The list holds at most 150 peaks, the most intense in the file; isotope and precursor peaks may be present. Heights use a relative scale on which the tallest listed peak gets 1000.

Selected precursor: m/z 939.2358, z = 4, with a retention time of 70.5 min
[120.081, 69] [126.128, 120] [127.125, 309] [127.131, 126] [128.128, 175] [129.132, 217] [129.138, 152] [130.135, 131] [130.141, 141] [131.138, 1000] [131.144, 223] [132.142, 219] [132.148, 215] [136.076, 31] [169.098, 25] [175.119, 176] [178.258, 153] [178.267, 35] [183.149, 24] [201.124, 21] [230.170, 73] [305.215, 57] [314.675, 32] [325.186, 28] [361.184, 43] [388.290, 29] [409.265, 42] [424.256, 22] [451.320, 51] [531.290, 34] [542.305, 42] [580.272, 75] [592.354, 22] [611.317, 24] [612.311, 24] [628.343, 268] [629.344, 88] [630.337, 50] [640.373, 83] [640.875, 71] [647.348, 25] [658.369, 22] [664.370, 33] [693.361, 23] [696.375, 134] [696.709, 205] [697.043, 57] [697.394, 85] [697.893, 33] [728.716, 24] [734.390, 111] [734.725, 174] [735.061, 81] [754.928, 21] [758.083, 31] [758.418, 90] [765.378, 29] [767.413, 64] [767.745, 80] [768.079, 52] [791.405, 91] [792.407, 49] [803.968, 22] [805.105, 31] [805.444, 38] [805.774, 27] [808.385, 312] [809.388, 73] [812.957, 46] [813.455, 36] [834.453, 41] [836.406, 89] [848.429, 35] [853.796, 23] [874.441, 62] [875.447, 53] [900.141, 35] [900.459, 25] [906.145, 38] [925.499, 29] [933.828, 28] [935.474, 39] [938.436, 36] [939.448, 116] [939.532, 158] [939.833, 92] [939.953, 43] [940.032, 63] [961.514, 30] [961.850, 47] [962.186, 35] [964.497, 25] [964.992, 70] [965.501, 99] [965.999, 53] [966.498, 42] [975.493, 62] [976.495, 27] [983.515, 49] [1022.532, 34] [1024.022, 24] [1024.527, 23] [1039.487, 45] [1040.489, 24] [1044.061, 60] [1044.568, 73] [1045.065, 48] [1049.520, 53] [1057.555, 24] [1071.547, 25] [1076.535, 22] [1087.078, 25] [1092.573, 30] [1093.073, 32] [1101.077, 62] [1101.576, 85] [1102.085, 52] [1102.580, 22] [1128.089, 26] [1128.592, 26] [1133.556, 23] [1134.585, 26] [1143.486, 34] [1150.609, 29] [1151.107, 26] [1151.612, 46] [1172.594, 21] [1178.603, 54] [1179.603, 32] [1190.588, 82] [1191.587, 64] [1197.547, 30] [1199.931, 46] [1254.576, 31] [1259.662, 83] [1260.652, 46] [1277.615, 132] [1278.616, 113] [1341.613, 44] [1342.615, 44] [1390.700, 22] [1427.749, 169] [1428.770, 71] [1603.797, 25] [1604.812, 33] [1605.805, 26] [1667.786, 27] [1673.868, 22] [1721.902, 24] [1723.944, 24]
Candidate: [TMTpro]-C[Carbamidomethyl]DIDIRK[TMTpro]DLYAN[Deamidated]NVLSGGTTM[Oxidation]YPGIADR
Estimated confidence: 0.90
PTMs: a TMTpro tag on the N-terminus, carbamidomethylation on C1, a TMTpro tag on K7, deamidation on N12 and oxidation on M21 | Explained intensity: 66% | Cleavages seen: 15 of 27 | Order not fixed by the main ion series: C1-D2, I5-D8, L9-N12, G17-T19, T20-M21, G24-I25, A26-D27
Annotated peaks: 126.128 reporter, 127.125 reporter, 127.131 reporter, 128.128 reporter, 129.132 reporter, 129.138 reporter, 130.135 reporter, 130.141 reporter, 131.138 reporter, 131.144 reporter, 132.142 reporter, 132.148 reporter, 136.076 imm(Y), 175.119 y_1, 305.215 tag ion, 314.675 y_6^2+, 361.184 y_3, 531.290 y_5, 542.305 b_8^3+, 580.272 b_2, 611.317 y_6-NH3, 628.343 y_6, 629.344 y_6 isotope, 693.361 b_3, 696.375 b_12^3+, 696.709 b_12^3+ isotope, 697.043 b_12^3+ 2nd isotope, 734.390 b_13^3+, 734.725 b_13^3+ isotope, 735.061 b_13^3+ 2nd isotope, 767.413 b_14^3+, 767.745 b_14^3+ isotope, 768.079 b_14^3+ 2nd isotope, 791.405 y_7, 792.407 y_7 isotope, 805.105 b_15^3+, 805.444 b_15^3+ isotope, 805.774 b_15^3+ 2nd isotope, 808.385 b_4, 809.388 b_4 isotope, 812.957 b_8^2+, 813.455 b_8^2+ isotope, 874.441 y_8-CH4SO, 875.447 y_8-CH4SO isotope, 975.493 y_9-CH4SO, 976.495 y_9-CH4SO isotope, 1039.487 y_9, 1040.489 y_9 isotope, 1044.061 b_12^2+, 1044.568 b_12^2+ isotope, 1045.065 b_12^2+ 2nd isotope, 1076.535 y_10-CH4SO, 1092.573 b_13-NH3^2+, 1093.073 b_13-NH3^2+ isotope, 1101.077 b_13^2+, 1101.576 b_13^2+ isotope, 1102.085 b_13^2+ 2nd isotope, 1102.580 b_13^2+ 3rd isotope, 1133.556 y_11-CH4SO, 1150.609 b_14^2+, 1151.107 b_14^2+ isotope, 1151.612 b_14^2+ 2nd isotope, 1190.588 y_12-CH4SO, 1191.587 y_12-CH4SO isotope, 1254.576 y_12, 1277.615 y_13-CH4SO, 1278.616 y_13-CH4SO isotope, 1341.613 y_13, 1342.615 y_13 isotope, 1390.700 y_14-CH4SO, 1603.797 b_23-NH3^2+

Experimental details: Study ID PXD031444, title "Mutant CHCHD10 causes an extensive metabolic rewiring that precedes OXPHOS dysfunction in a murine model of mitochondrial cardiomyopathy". Sample species: Mus musculus. Sample details: material: heart. Digestion was done with trypsin. The fragmentation method was HCD, and the measurements were made on Orbitrap Fusion Lumos.